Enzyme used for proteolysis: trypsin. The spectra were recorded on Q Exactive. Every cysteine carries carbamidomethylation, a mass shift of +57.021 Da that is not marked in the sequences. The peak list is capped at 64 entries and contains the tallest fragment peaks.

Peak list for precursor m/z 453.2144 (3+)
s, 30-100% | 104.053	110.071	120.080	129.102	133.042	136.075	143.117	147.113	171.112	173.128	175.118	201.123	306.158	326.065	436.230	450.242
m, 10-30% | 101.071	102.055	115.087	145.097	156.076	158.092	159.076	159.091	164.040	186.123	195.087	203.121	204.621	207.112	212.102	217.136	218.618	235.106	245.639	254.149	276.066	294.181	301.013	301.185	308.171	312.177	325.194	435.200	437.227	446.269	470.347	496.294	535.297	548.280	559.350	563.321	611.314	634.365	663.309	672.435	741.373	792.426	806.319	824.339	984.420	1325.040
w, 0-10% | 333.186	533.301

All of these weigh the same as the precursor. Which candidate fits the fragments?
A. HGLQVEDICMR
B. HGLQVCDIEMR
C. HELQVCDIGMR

Result: B, HGLQVCDIEMR.

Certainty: high, 99%
Peak annotations: 175.118 -> y1 +R, 306.158 -> y2 +M, 435.200 -> y3 +E, 548.280 -> y4 +I, 663.309 -> y5 +D, 195.087 -> b2 +HG, 308.171 -> b3 +L, 436.230 -> b4 +Q, 218.618 -> b4^2, 535.297 -> b5 +V, 158.092 -> y1-NH3, 806.319 -> y6-NH3, 101.071 -> imm(Q), 102.055 -> imm(E), 104.053 -> imm(M), 110.071 -> imm(H), 133.042 -> imm(C(cam))